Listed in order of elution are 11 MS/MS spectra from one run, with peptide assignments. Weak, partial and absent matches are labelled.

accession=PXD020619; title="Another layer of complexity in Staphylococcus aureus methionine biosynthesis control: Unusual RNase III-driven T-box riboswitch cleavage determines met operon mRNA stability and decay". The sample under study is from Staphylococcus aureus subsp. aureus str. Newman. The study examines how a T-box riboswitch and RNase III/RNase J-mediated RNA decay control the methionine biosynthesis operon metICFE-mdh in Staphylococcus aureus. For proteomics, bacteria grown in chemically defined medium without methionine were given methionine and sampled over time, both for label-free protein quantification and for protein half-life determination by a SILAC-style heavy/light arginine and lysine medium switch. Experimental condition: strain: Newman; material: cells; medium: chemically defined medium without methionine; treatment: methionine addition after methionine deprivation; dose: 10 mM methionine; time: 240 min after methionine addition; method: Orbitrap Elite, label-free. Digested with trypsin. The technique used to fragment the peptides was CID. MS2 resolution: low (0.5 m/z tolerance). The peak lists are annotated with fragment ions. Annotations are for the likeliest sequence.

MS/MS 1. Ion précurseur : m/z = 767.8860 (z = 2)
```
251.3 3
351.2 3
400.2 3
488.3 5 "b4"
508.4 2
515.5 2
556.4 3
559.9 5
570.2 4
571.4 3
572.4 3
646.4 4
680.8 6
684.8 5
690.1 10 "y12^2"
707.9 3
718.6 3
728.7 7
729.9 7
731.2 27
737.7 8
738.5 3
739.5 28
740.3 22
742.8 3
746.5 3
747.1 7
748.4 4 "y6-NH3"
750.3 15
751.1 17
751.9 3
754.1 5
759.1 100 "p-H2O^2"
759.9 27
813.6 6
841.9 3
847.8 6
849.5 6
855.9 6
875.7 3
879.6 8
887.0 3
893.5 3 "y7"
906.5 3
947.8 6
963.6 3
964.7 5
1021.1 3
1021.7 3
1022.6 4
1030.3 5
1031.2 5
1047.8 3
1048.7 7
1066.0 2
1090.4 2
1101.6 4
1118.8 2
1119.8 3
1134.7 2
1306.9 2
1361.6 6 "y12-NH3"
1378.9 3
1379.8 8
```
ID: RPYAPGQH[Carbamidomethyl]GPNQR
Confidence: 75%
Neutral mass: 1533.757 Da

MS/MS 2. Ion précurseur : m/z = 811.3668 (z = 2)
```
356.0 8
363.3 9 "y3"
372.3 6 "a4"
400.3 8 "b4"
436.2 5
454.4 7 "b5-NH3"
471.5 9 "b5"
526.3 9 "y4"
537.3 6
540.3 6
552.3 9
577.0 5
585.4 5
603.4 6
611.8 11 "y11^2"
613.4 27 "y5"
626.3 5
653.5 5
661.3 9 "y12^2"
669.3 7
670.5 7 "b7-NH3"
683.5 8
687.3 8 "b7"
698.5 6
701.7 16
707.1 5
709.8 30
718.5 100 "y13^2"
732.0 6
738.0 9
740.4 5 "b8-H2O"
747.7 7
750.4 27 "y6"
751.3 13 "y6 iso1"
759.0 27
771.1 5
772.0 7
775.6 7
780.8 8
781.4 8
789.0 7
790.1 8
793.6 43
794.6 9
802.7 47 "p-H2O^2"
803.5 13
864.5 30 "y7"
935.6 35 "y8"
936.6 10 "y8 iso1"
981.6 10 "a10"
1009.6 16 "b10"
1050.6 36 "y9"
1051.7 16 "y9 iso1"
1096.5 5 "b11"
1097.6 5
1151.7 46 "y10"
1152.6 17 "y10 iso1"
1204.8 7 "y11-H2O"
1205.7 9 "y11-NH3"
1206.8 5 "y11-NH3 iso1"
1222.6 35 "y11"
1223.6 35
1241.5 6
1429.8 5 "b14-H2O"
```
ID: AN[Deamidated]NVATDANHSYTSR
Confidence: 80%
Lower-ranked matches: ANN[Deamidated]VATDANHSYTSR 15%
Positional isomers that this scan does not fully resolve.
Neutral mass: 1620.719 Da

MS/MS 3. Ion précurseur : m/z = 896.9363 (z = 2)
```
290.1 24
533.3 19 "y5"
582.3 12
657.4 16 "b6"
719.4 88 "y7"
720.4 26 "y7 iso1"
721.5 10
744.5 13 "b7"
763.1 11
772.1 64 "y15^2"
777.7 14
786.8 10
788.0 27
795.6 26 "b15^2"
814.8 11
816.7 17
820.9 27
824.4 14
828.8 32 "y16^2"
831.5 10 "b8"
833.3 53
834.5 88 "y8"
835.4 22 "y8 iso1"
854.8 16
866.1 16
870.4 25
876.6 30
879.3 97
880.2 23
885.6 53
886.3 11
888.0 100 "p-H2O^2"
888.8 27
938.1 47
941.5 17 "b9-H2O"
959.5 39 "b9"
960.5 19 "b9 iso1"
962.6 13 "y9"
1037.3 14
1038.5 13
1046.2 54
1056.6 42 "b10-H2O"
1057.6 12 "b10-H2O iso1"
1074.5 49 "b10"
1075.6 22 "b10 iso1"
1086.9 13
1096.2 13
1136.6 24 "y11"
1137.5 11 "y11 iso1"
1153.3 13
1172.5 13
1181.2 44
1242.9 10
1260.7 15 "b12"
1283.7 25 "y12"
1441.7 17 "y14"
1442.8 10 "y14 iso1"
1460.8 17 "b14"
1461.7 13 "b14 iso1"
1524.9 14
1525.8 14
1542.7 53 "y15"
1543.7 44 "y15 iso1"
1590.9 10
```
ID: HLTGTFSSKN[Deamidated]GETVEGK
Confidence: 99%
Modifications: deamidation on N10 | Neutral mass: 1791.858 Da

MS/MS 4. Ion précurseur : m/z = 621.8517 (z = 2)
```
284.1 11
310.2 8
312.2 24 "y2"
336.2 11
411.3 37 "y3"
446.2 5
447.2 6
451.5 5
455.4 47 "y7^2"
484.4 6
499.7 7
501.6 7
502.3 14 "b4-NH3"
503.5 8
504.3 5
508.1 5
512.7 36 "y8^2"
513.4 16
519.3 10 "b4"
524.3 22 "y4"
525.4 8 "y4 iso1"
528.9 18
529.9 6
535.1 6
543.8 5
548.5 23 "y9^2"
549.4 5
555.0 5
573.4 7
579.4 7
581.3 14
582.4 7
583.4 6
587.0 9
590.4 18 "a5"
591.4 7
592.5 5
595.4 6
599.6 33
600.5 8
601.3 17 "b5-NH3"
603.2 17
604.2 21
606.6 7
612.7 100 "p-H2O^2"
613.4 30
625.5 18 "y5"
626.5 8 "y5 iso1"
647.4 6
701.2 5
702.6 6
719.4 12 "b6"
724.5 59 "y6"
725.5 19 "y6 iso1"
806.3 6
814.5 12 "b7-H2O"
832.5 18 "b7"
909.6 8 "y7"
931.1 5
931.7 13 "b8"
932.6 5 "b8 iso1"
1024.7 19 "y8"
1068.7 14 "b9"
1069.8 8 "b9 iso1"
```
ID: FADK[Carbamidomethyl]VTIVHR
Confidence: 75%
Neutral mass: 1241.689 Da

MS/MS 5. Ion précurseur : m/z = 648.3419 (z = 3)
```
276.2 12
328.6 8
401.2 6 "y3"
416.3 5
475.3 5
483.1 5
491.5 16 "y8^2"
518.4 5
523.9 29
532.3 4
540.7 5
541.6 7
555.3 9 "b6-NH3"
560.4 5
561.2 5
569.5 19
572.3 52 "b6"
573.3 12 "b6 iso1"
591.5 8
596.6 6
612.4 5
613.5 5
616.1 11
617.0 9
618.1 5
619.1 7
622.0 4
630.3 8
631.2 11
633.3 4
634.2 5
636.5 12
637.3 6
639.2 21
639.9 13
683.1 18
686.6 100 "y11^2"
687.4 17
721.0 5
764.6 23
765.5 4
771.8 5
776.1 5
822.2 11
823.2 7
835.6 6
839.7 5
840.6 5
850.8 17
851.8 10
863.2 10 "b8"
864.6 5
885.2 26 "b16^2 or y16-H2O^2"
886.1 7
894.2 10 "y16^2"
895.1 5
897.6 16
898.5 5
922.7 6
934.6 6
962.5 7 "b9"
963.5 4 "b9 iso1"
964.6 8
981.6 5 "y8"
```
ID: RVGGSN[Deamidated]YQVPVEVRPER
Confidence: 90%
Modifications: deamidation on N6 | Neutral mass: 1942.004 Da

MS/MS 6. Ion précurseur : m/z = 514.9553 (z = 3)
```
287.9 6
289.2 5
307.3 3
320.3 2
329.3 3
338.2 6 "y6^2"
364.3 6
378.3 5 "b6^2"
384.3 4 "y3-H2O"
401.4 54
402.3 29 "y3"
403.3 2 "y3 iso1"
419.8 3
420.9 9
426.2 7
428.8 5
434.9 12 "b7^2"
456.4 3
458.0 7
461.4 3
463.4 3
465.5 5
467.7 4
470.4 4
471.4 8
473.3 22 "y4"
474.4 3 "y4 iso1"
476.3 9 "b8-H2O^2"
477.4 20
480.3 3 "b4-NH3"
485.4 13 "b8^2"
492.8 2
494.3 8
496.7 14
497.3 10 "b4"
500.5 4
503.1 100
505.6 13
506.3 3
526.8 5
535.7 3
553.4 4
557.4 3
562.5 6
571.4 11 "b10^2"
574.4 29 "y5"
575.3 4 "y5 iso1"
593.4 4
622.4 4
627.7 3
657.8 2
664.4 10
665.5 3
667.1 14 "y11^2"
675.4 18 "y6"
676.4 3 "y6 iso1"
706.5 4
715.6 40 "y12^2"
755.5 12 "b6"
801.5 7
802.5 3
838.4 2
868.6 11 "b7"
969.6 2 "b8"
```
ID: IPTK[Carbamidomethyl]EEITTAINR
Confidence: 65%
Neutral mass: 1541.844 Da

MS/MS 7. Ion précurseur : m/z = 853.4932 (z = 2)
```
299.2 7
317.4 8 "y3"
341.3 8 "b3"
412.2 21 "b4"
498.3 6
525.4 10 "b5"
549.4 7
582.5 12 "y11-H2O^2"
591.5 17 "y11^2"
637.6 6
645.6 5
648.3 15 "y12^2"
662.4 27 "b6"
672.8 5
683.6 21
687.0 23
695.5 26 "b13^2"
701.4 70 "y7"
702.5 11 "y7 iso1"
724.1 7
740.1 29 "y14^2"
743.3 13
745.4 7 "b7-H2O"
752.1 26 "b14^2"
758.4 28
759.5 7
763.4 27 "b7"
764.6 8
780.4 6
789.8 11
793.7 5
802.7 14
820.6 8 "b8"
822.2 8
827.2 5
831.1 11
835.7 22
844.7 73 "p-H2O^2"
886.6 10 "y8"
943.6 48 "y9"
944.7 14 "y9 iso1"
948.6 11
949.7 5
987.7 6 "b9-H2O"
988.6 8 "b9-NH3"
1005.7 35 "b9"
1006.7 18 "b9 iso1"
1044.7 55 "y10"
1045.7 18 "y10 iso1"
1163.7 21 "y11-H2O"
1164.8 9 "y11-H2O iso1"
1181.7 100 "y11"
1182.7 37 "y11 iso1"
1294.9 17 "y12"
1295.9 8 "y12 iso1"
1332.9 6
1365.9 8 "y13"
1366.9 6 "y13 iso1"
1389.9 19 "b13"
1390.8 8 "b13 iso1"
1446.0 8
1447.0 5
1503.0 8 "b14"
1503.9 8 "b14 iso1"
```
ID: INIAIHTGK[Carbamidomethyl]PGMVIGK
Confidence: 75%
Neutral mass: 1704.972 Da

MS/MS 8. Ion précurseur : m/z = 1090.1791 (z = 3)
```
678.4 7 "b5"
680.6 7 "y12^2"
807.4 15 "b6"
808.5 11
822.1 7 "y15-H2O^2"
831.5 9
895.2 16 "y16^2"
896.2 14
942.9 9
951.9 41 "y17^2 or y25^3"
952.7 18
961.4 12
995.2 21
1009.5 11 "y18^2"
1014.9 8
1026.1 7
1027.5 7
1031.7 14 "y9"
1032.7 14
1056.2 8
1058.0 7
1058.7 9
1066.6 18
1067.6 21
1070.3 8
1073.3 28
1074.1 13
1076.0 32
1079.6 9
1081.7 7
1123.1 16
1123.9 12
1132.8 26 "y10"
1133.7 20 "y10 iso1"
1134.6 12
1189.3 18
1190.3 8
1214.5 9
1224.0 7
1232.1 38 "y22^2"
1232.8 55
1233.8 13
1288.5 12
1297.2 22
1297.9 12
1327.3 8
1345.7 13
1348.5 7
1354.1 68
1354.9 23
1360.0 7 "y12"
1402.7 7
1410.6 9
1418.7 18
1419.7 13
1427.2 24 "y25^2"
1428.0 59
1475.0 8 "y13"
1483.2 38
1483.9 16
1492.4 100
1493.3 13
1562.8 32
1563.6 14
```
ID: [Carbamidomethyl]-TEEFNESMINDIKEGDKVTGEVQQVEDK
Confidence: 25%
Neutral mass: 3267.515 Da

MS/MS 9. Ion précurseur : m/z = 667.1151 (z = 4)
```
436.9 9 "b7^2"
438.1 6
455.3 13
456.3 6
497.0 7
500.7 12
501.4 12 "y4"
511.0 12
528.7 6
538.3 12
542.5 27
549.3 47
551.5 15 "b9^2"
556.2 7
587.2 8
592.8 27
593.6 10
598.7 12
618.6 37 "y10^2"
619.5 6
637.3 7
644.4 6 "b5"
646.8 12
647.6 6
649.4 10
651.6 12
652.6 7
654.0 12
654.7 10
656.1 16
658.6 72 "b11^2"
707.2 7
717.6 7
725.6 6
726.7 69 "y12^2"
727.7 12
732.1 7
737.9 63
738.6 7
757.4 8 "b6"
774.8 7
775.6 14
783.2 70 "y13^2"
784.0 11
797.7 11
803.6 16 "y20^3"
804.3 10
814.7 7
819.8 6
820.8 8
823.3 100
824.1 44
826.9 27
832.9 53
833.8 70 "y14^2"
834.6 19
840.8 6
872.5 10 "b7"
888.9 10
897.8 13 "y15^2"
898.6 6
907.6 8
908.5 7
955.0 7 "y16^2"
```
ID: [Carbamidomethyl]-ISKEELDQTLTDLHKENLLLQK
Confidence: 30%
Lower-ranked matches: ISK[Carbamidomethyl]EELDQTLTDLHKENLLLQK 20%; ISKE[Carbamidomethyl]ELDQTLTDLHKENLLLQK 10%; ISKEE[Carbamidomethyl]LDQTLTDLHKENLLLQK 5%
Positional isomers that this scan does not fully resolve.
Neutral mass: 2664.431 Da

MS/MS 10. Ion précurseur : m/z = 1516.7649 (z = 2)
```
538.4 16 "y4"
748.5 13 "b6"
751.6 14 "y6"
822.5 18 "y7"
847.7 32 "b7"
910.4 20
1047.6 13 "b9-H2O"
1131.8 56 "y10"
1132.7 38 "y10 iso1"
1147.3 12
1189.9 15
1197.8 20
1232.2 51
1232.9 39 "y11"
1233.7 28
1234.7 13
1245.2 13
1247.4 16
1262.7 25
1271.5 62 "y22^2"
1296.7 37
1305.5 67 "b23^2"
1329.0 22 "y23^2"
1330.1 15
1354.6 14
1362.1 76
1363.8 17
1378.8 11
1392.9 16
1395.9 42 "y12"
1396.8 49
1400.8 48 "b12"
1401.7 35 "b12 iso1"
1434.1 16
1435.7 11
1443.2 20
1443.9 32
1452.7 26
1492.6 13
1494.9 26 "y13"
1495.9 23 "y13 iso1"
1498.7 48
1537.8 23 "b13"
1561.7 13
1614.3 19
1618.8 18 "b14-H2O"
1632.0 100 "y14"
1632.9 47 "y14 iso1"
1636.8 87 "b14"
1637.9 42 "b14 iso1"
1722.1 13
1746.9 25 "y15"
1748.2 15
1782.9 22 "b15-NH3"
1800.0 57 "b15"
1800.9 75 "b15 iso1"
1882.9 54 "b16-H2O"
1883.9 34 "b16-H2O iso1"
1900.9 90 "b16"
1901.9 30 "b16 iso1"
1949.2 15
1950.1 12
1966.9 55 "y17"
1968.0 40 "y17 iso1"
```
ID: YIVDKEVSMGYDHVYTPVLANVDLYK with an M+1 precursor
Confidence: 99%
Modifications: none | Neutral mass: 3031.515 Da (M+1 peak)

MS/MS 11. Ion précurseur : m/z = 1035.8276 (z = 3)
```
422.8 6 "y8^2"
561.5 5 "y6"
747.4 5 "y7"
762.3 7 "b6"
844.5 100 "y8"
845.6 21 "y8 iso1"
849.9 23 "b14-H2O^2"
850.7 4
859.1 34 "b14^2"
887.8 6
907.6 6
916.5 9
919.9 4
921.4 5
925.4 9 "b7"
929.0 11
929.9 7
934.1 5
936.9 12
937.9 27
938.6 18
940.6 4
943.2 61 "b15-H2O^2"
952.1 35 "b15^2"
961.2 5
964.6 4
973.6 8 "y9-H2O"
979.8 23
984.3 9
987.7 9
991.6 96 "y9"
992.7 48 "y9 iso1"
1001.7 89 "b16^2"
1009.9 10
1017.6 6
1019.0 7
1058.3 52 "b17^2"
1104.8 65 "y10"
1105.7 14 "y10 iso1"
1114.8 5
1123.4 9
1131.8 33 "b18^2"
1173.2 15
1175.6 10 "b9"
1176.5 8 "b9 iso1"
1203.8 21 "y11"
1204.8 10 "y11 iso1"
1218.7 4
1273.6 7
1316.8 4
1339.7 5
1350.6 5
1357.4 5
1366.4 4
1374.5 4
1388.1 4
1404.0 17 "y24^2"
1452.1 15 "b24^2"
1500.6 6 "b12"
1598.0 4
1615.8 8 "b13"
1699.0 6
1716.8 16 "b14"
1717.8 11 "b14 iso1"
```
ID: [Carbamidomethyl]-IEESDMYLHPDLDTWVIFPWTAGQGK
Confidence: 45%
Lower-ranked matches: IE[Carbamidomethyl]ESDMYLHPDLDTWVIFPWTAGQGK 10%; IEESDM[Carbamidomethyl]YLHPDLDTWVIFPWTAGQGK 5%
Positional isomers that this scan does not fully resolve.
Neutral mass: 3104.461 Da